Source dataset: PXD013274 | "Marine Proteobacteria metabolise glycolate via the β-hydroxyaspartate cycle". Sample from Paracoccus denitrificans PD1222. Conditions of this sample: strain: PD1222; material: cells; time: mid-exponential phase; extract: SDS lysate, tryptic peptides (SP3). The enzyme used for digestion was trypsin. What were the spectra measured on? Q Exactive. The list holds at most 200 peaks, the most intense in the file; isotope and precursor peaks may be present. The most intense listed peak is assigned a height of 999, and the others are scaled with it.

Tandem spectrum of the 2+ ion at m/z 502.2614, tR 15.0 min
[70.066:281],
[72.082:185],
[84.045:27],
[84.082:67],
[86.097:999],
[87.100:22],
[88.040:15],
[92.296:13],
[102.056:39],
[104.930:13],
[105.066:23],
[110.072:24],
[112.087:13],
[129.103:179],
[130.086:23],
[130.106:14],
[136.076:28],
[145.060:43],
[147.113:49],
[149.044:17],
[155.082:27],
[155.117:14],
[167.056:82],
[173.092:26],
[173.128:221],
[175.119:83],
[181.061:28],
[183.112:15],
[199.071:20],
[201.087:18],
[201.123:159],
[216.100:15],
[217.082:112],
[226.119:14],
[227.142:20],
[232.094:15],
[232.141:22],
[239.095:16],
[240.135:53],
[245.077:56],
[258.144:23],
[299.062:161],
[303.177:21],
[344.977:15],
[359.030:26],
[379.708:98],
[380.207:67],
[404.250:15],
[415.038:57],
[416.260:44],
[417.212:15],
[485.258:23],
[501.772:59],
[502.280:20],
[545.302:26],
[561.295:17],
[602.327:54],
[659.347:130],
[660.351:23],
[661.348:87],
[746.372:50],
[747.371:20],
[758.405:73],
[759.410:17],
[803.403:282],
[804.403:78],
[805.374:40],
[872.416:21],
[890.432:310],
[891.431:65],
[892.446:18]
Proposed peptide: ISGSGGEIAGR [very high, 99%]
Bond coverage: 10 of 10
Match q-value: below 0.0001
Organism: Paracoccus denitrificans
Neutral mass: 1002.508 Da
Annotated peaks:
84.045 → imm. E-H2O
86.097 → imm. L/I
87.100 → imm. L/I iso1
102.056 → imm. E
112.087 → imm. R-NH3
145.060 → internal-SG
173.128 → a2+
175.119 → y1+
183.112 → b2-H2O+
201.123 → b2+
232.094 → internal-SGS
232.141 → y2+
240.135 → b3-H2O+
258.144 → b3+
303.177 → y3+
416.260 → y4+
545.302 → y5+
602.327 → y6+
659.347 → y7+
660.351 → y7+ iso1
746.372 → y8+
747.371 → y8+ iso1
803.403 → y9+
804.403 → y9+ iso1
872.416 → y10-H2O+
890.432 → y10+
891.431 → y10+ iso1